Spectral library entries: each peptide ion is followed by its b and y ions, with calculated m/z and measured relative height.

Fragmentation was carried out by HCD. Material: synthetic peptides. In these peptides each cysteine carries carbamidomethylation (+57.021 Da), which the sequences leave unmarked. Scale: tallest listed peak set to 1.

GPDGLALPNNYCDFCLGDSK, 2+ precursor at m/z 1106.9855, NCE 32
147.113   0.281 "y1"
234.145   0.264 "y2"
270.108   0.190 "b3"
327.130   0.131 "b4"
349.172   0.212 "y3"
406.193   0.651 "y4"
440.214   0.482 "b5"
511.251   1.000 "b6"
519.277   0.382 "y5"
624.335   0.670 "b7"
679.308   0.056 "y6"
721.388   0.034 "b8"
795.322   0.319 "y13++"
826.376   0.174 "y7"
851.864   0.057 "y14++"
887.382   0.051 "y15++"
941.403   0.116 "y8"
1078.475   0.022 "y19++"
1264.497   0.047 "y10"
1272.568   0.035 "b12"
1378.540   0.182 "y11"
1492.583   0.111 "y12"
1589.636   0.844 "y13"
1702.720   0.272 "y14"
1773.757   0.054 "y15"

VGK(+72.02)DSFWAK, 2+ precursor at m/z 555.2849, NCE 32
147.113   0.361 "y1"
157.097   0.428 "b2"
218.150   0.434 "y2"
276.152   0.031 "y4++"
357.213   0.364 "b3"
404.229   0.293 "y3"
446.714   0.009 "b7++"
472.240   0.111 "b4"
477.240   0.220 "y7++"
505.751   0.010 "y8++"
551.298   0.358 "y4"
638.330   0.328 "y5"
753.357   0.812 "y6"
953.473   0.198 "y7"
963.457   0.017 "b8"
1010.494   1.000 "y8"

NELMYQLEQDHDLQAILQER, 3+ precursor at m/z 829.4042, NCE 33
175.119   0.174 "y1"
244.093   1.000 "b2"
304.162   0.097 "y2"
357.177   0.858 "b3"
432.220   0.163 "y3"
488.217   0.054 "b4"
545.304   0.359 "y4"
611.831   0.105 "y10++"
658.388   0.141 "y5"
669.344   0.040 "y11++"
729.425   0.297 "y6"
733.373   0.054 "y12++"
797.895   0.175 "y13++"
854.437   0.357 "y14++"
857.484   0.256 "y7"
892.423   0.024 "b7"
918.466   0.097 "y15++"
970.568   0.301 "y8"
999.998   0.443 "y16++"
1065.518   0.237 "y17++"
1085.595   0.401 "y9"
1122.060   0.221 "y18++"
1222.654   0.325 "y10"
1337.681   0.201 "y11"
1465.739   0.166 "y12"
1594.782   0.133 "y13"
1707.866   0.075 "y14"

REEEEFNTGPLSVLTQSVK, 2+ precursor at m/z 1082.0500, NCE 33
147.113   0.608 "y1"
246.181   0.281 "y2"
286.151   0.101 "b2"
333.213   0.727 "y3"
415.194   0.133 "b3"
461.272   0.277 "y4"
544.236   0.267 "b4"
546.733   0.165 "b9++"
562.320   0.650 "y5"
595.260   0.170 "b10++"
651.802   0.169 "b11++"
673.279   0.332 "b5"
675.404   0.470 "y6"
695.318   0.212 "b12++"
774.472   0.123 "y7"
820.347   0.289 "b6"
851.918   0.069 "b15++"
861.504   0.179 "y8"
934.390   0.545 "b7"
1035.438   0.514 "b8"
1071.641   0.138 "y10"
1092.459   1.000 "b9"
1128.662   0.173 "y11"
1229.710   0.091 "y12"
1302.596   0.417 "b11"
1343.753   0.064 "y13"
1389.628   0.345 "b12"
1488.697   0.581 "b13"
1601.781   0.489 "b14"
1702.828   0.197 "b15"
1830.887   0.146 "b16"

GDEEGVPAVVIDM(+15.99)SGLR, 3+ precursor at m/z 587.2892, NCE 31
173.056   0.126 "b2"
175.119   0.230 "y1"
288.203   0.025 "y2"
290.150   0.009 "y5++"
302.098   0.049 "b3"
345.224   0.046 "y3"
347.663   0.015 "y6++"
404.205   0.028 "y7++"
431.141   0.010 "b4"
432.257   0.093 "y4"
453.739   0.005 "y8++"
488.162   0.048 "b5"
579.292   0.122 "y5"
587.318   1.000 "y11++"
694.319   0.197 "y6"
755.321   0.052 "b8"
794.406   0.005 "y15++"
807.403   0.175 "y7"
854.389   0.050 "b9"
906.471   0.110 "y8"
953.457   0.013 "b10"
1005.540   0.043 "y9"
1066.542   0.010 "b11"
1076.577   0.021 "y10"
1173.630   0.011 "y11"

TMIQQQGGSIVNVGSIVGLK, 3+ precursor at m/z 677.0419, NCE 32
147.113   0.301 "y1"
233.095   0.371 "b2"
260.197   0.071 "y2"
317.218   0.259 "y3"
346.180   0.116 "b3"
416.287   0.189 "y4"
474.238   0.222 "b4"
529.371   0.012 "y5"
602.297   0.100 "b5"
616.403   0.027 "y6"
673.424   1.000 "y7"
730.355   0.182 "b6"
772.493   0.403 "y8"
787.377   0.086 "b7"
844.398   0.039 "b8"
886.536   0.700 "y9"
931.430   0.128 "b9"
985.604   0.227 "y10"
1044.514   0.184 "b10"
1098.688   0.042 "y11"
1185.720   0.019 "y12"

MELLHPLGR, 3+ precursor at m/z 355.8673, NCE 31
175.119   0.158 "y1"
221.642   0.193 "y4++"
232.140   0.047 "y2"
261.090   0.062 "b2"
290.172   0.241 "y5++"
345.224   0.084 "y3"
374.174   0.035 "b3"
403.256   0.138 "y7++"
442.277   1.000 "y4"
467.777   0.068 "y8++"
487.258   0.010 "b4"
579.336   0.148 "y5"
692.420   0.039 "y6"
805.504   0.014 "y7"

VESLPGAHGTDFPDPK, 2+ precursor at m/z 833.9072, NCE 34
147.113   0.136 "y1"
229.118   0.224 "b2"
244.166   1.000 "y2"
316.150   0.296 "b3"
456.245   0.051 "y4"
603.314   0.095 "y5"
619.794   0.133 "y12++"
876.410   0.047 "y8"
1013.469   0.045 "y9"
1064.501   0.058 "b11"
1141.527   0.038 "y11"
1211.569   0.055 "b12"
1238.580   0.208 "y12"
1423.649   0.135 "b14"